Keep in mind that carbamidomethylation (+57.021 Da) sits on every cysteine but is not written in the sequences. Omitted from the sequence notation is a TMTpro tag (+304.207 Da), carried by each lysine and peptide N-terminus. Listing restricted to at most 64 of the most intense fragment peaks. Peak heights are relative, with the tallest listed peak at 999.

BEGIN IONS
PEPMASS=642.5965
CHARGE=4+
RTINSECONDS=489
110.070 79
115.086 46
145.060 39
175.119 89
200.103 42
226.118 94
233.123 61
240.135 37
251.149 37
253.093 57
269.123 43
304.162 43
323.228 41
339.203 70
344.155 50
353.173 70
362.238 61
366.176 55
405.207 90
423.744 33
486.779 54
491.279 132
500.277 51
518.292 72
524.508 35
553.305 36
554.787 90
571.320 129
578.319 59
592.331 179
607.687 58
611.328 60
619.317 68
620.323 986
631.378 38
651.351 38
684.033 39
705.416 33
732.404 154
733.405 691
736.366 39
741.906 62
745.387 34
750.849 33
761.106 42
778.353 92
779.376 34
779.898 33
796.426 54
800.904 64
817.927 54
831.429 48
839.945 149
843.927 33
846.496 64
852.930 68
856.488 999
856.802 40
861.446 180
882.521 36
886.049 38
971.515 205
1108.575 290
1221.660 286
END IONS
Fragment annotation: 110.070 imm H, 145.060 int SG, 175.119 y1, 200.103 int AQ, 226.118 int PQ, 251.149 int IH, 253.093 int HD, 304.162 y2, 339.203 int PQL, 344.155 int SGAQ, 362.238 b1, 366.176 int IHD, 405.207 y3, 491.279 b2, 500.277 y4-H2O, 518.292 y4, 554.787 y9(2+), 592.331 a3, 611.328 y10(2+), 620.323 b3, 631.378 y5, 684.033 b16(3+), 733.405 b4, 745.387 y12-NH3(2+), 817.927 y14(2+), 846.496 b5, 852.930 y15-NH3(2+), 856.488 y7, 861.446 y15(2+), 971.515 y8, 1108.575 y9, 1221.660 y10
ID: GEEILSGAQR(cit)IHDPQLLTER
Assignment confidence: 98%
Mods: citrullination on R10; Formula: C104[13C]7H184N30[15N]2O37; Monoisotopic mass: 2566.3676 Da; Precursor mass error: -4.2 ppm; Matched intensity: 75%; Bonds covered: 15 of 19; Protein's organism: Homo sapiens; Observed mass: 2566.357 Da

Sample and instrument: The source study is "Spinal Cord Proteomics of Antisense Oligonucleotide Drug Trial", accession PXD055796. The sample was sourced from Homo sapiens. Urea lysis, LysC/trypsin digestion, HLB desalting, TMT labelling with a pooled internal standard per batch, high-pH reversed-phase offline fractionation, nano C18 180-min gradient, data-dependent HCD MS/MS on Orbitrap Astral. Digestion protease: trypsin. Tandem mass spectra were obtained on Orbitrap Astral by means of HCD fragmentation.